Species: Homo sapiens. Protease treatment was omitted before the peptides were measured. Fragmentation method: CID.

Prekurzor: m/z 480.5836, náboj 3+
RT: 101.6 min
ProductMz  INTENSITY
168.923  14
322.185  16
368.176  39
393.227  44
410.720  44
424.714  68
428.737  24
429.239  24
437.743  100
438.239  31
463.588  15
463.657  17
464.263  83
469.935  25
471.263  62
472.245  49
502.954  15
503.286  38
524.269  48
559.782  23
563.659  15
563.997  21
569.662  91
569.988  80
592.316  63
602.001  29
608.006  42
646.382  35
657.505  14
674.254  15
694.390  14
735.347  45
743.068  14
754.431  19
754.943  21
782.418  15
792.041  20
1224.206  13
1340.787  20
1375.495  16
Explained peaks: 322.19: y2+ | 393.23: y3+ | 464.26: y4+ | 592.32: y5+ | 735.35: b8+ | 368.18: b8++ | 424.71: b9++ | 524.27: b11++ | 559.78: b12++
What it could be:
  SVHDPAGALQAAFR, probability 0.90
Chemical formula: C63H98N20O19; Precursor mass error: -1.9 ppm; Intensity explained: 31%; Cleavages seen: 5 of 13; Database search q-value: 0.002; Species: Homo sapiens; Observed mass: 1438.729 Da; Residues the ladder does not order: S1-A8, F13-R14